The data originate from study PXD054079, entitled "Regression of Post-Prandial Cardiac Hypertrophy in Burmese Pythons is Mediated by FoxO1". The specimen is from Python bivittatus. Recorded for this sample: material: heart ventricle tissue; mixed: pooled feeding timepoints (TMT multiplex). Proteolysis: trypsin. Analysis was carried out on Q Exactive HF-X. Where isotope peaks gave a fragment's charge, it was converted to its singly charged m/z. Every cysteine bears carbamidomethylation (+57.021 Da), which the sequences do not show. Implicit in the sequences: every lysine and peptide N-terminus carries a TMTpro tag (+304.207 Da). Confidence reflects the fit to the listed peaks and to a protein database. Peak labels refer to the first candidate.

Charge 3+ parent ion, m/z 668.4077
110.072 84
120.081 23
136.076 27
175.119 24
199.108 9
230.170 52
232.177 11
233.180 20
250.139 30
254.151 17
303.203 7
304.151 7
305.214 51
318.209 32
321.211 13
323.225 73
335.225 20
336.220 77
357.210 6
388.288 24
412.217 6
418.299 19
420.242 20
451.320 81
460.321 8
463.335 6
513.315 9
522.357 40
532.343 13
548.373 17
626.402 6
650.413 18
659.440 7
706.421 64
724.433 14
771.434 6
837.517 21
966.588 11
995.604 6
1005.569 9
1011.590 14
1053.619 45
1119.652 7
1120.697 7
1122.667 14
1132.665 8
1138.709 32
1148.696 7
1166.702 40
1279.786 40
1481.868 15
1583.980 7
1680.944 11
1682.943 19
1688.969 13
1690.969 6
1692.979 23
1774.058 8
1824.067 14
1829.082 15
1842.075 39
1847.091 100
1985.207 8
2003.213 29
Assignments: 305.214: intact tag, 420.242: b1, 451.320: y1, 522.357: y2, 706.421: y3-H2O, 724.433: y3, 837.517: y4, 966.588: b3, 1053.619: b4, 1138.709: a5, 1148.696: b5-H2O, 1166.702: b5, 1279.786: b6, 1481.868: b7, 1583.980: y8, 2003.213: precursor
Peptide call: DKNSILW(+15.99)AK
Match confidence: high
Other possibilities: n/a
Monoisotopic mass: 2002.2033 Da; Mass error: -1.0 ppm; Matched intensity: 34%; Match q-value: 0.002; Source protein: Titin (TTN, A0A9F5I8Y1); Residues: 23838-23846; Species: Python bivittatus; Order not fixed by the main ion series: K2-N3